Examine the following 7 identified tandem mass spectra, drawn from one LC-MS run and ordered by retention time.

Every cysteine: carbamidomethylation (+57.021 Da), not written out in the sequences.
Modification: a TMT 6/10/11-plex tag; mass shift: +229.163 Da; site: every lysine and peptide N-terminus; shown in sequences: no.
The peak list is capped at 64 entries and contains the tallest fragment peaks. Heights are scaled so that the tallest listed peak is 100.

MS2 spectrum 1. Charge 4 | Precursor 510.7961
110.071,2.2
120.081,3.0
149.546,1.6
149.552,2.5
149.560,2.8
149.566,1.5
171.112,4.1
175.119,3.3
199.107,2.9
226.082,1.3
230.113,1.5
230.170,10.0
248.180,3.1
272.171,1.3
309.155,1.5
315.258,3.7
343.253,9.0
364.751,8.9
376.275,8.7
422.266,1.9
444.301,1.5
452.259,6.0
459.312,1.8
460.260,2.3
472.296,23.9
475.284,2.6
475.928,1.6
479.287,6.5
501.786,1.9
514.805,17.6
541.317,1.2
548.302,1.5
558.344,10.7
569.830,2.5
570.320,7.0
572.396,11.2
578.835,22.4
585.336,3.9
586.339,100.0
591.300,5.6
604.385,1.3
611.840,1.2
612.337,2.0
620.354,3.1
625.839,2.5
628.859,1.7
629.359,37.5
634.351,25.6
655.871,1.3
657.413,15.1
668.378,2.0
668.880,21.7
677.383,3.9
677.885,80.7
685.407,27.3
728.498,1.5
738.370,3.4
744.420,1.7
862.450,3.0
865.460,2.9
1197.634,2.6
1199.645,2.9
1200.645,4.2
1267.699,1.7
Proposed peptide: IENVPTQANDRPVK picked at isotope +1 (prob. 99%)
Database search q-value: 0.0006 | From protein: Peptidyl-prolyl cis-trans isomerase (CTHT_0027920, G0S7F1) | Observed mass: 2039.155 Da (M+1 peak)
Marked peaks:
b3 586.339
y10++ 677.885
y9++ 629.359
b4 685.407
b2 472.296
y8++ 578.835
y10-H2O++ 668.880
y7++ 514.805
a4 657.413
y3 572.396
a3 558.344
tag ion 230.170
b1 343.253
y4++ 364.751
y1 376.275
y8-NH3++ 570.320
y6++ 479.287
y10+++ 452.259
int. PT-CO 171.112
a1 315.258
y9-H2O++ 620.354
int. PT 199.107
y8-H2O++ 569.830
b4-NH3 668.378
y5++ 422.266
int. TQ 230.113
y4 728.498
a2 444.301

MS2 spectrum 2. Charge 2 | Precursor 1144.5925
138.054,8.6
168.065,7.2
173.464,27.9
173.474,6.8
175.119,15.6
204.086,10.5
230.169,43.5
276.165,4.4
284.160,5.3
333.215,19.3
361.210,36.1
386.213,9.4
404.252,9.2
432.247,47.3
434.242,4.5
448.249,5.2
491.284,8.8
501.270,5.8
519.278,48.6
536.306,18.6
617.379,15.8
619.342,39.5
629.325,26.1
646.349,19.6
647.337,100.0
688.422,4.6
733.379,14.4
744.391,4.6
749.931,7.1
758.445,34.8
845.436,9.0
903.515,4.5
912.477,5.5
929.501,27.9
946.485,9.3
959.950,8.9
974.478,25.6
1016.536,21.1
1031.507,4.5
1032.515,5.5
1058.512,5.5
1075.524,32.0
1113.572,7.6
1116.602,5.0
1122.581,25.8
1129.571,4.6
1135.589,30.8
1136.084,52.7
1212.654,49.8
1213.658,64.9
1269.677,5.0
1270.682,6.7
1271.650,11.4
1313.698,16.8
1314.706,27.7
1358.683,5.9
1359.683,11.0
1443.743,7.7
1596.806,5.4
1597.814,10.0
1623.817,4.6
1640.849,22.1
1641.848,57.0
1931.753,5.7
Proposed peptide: MASQPTETPVSPVSPTATTR picked at isotope +1 (prob. 99%)
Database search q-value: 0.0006 | From protein: PH domain-containing protein (CTHT_0043960, G0S8Z2) | Observed mass: 2287.170 Da (M+1 peak)
Marked peaks:
b4 647.337
y12 M+1 1213.658
y16 M+1 1641.848
y12 1212.654
b3 519.278
b2 432.247
tag ion 230.169
a4 619.342
b1 361.210
b8 1075.524
y9 929.501
y13 M+1 1314.706
b4-H2O 629.325
b7 974.478
y16 1640.849
y10 1016.536
y6 646.349
a1 333.215
y13 1313.698
y1 175.119
y7 733.379
b10 1271.650
b11 M+1 1359.683
a7 946.485
a2 404.252
b6 845.436
a3 491.284
b11 1358.683
b3-H2O 501.270
y9-NH3 912.477
int. PVS 284.160
y4 448.249
b14-H2O 1623.817
b5 744.391
y2 276.165

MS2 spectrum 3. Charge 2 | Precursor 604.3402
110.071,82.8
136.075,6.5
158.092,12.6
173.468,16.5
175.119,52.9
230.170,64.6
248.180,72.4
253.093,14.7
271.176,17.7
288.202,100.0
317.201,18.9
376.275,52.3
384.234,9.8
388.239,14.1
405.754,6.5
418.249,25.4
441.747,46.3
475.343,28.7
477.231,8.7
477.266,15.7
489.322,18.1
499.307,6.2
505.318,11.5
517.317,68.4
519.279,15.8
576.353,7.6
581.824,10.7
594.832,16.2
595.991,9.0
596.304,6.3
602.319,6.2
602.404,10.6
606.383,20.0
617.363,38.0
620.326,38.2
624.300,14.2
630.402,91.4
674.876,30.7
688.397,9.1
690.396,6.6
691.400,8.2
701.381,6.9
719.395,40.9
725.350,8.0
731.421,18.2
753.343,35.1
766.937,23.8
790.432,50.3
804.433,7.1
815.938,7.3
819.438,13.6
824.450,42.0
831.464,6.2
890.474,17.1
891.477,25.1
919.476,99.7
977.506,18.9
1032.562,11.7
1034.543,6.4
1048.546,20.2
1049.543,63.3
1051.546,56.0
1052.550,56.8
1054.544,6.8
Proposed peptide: SAMTVAELR picked at isotope +1 (prob. 99%)
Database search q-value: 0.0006 | From protein: Probable alpha/beta-glucosidase agdC (CTHT_0050770, G0SD45) | Observed mass: 1206.666 Da (M+1 peak)
Marked peaks:
y2 288.202
b7 919.476
tag ion 230.170
y1 175.119
b6 790.432
b5 719.395
b4 620.326
a7 891.477
b1 317.201
y2-NH3 271.176
y8 890.474
precursor-H2O++ 594.832
b3 519.279
b2 388.239
y7 819.438
y1-NH3 158.092
b8 1032.562
y6 688.397
a5 691.400
b5-H2O 701.381
b4-H2O 602.319

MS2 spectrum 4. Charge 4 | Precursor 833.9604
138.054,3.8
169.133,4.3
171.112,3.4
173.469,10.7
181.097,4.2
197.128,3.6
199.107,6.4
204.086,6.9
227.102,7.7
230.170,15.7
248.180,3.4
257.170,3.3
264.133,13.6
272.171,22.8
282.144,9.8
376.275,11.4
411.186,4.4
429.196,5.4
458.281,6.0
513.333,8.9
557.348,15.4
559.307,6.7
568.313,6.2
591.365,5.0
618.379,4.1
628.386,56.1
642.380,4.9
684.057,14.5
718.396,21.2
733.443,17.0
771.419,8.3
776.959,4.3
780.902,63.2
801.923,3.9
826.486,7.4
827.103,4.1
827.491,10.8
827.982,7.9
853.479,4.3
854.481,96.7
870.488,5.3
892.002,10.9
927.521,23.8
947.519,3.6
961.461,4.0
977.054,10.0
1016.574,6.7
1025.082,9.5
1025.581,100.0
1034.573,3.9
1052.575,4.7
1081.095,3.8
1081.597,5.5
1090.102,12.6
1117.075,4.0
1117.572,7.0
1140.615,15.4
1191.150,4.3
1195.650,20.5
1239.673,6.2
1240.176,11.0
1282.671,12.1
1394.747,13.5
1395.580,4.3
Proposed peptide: VEVAPEPTTEPVAETKPEVVEEHK picked at isotope +1 (prob. 99%)
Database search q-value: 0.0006 | From protein: Uncharacterized protein (CTHT_0052820, G0SDS5) | Observed mass: 3331.812 Da (M+1 peak)
Marked peaks:
y14++ 1025.581
b6 854.481
b4 628.386
y12++ 927.521
y8 1195.650
tag ion 230.170
y16++ 1140.615
b3 557.348
y14+++ 684.057
y15++ 1090.102
b10 1282.671
y1 376.275
y18++ M+1 1240.176
y11++ 892.002
a6 M+1 827.491
y13++ 977.054
y2 513.333
y4 771.419
int. PE 227.102
a6 826.486
y14-H2O++ 1016.574
int. PT 199.107
y18++ 1239.673
b2 458.281
y15-NH3++ 1081.597
int. EPTT 429.196
y5 870.488
y3 642.380
b8 1052.575
y9++ 776.959
int. PV-CO 169.133
y17++ 1191.150
int. PT-H2O 181.097
b8-H2O 1034.573
y15-H2O++ 1081.095
int. PV 197.128
int. VA 171.112
y2++ 257.170

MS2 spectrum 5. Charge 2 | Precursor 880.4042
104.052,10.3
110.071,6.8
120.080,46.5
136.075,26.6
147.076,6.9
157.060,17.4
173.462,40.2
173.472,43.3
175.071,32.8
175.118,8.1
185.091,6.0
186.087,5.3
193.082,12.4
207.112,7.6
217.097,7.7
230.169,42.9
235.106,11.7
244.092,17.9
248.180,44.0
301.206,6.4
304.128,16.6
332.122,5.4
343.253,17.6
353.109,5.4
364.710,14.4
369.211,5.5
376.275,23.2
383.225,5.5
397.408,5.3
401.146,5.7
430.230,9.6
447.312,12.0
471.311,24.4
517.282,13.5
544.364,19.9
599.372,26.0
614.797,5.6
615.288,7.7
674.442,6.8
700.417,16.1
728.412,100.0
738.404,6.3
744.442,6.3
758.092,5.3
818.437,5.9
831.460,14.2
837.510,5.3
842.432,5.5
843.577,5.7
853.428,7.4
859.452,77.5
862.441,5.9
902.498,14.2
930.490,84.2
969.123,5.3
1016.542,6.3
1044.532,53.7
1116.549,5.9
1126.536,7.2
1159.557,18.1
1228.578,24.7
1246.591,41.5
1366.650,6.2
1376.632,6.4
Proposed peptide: IQQEMANN[+0.9840]SFSSSS (prob. 90%)
Precursor error: +0.3 ppm | From protein: Mitochondrial import inner membrane translocase subunit (CTHT_0023740, G0S516) | Observed mass: 1758.794 Da
Marked peaks:
b4 728.412
b6 930.490
b5 859.452
b7 1044.532
immonium F 120.080
tag ion 230.169
b9 1246.591
y2-H2O 175.071
b3 599.372
b9-H2O 1228.578
b2 471.311
b8 1159.557
b1 343.253
a4 700.417
a6 902.498
a5 831.460
y2 193.082
int. SF 235.106
immonium M 104.052
int. SF-H2O 217.097
int. SF-CO 207.112
b10-NH3 1376.632
a7 1016.542
b5-NH3 842.432
int. AN 186.087

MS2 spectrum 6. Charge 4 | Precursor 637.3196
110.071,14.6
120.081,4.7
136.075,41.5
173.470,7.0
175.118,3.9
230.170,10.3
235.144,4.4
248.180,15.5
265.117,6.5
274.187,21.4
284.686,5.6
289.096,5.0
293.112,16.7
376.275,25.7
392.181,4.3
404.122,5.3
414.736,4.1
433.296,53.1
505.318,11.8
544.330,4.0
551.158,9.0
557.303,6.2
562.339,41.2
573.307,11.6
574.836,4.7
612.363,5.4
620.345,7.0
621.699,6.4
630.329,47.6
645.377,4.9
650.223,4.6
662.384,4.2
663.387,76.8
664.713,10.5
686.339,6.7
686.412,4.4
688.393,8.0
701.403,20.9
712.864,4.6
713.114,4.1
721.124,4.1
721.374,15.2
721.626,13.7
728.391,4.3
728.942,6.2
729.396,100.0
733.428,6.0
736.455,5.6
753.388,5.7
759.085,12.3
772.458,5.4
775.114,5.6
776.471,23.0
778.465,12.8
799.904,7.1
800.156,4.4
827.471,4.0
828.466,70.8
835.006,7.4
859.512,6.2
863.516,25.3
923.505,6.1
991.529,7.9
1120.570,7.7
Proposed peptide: EVDGVVYEVDCQM[+15.9949]ITEGK picked at isotope +1 (prob. 99%)
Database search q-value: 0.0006 | From protein: Translationally-controlled tumor protein homolog (CTHT_0070020, G0SHH3) | Observed mass: 2545.249 Da (M+1 peak)
Marked peaks:
b5 729.396
y4 663.387
b6 828.466
y2 433.296
b4 630.329
immonium Y 136.075
y3 562.339
y1 376.275
y5 776.471
a5 701.403
int. YE 293.112
b3 573.307
tag ion 230.170
int. DCQM[+15.9949] 551.158
b7 991.529
b8 1120.570
int. YE-CO 265.117
y6-CH4SO 859.512
y6 923.505
int. DCQ 404.122
int. CQ 289.096
y4-H2O 645.377
int. VYE 392.181
y3-H2O 544.330

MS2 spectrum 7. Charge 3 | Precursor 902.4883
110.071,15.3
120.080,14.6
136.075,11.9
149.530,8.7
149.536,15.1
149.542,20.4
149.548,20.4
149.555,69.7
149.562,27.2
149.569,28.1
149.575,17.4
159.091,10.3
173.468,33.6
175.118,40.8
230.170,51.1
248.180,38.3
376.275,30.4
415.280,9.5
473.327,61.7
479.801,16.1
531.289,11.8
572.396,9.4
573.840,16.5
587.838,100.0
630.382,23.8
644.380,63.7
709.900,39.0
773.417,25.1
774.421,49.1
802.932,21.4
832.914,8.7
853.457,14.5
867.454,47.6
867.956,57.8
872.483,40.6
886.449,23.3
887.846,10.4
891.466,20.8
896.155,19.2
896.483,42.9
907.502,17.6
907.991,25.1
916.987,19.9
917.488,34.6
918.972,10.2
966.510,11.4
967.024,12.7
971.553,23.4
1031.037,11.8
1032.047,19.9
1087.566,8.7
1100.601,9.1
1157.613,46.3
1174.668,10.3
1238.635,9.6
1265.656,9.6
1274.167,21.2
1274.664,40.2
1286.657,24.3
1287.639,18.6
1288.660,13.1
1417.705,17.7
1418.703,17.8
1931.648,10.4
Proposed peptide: IKEESEIMEGEVVEIQIDR picked at isotope +1 (prob. 99%)
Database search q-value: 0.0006 | From protein: RuvB-like helicase (CTHT_0006170, G0RYC2) | Observed mass: 2704.443 Da (M+1 peak)
Marked peaks:
b6++ 587.838
b11++ M+1 867.956
tag ion 230.170
b9++ 774.421
b11++ 867.454
y10 1157.613
precursor-NH3+++ 896.483
y1 175.118
y7 872.483
b8++ 709.900
b12++ M+1 917.488
y6 773.417
b12-H2O++ 907.991
y11 1286.657
y8 971.553
b10++ 802.932
b12++ 916.987
precursor-H2O+++ 896.155
y12 M+1 1418.703
y12 1417.705
b4++ 479.801
b14++ 1031.037
y4 531.289
b6 1174.668
b3++ 415.280
y9 1100.601

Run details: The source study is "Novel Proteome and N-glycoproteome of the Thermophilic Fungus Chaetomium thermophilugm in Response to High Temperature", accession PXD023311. The biological material was derived from Thermochaetoides thermophila. Sample details: strain: CGMCC 3.17990; material: mycelium; medium: CCM medium; time: 3 days growth; temperature: 30, 50 and 55 °C mixed in one TMT set; fraction: 4. For digestion, trypsin was used. Instrument used: Q Exactive Plus. Fragmentation used: HCD.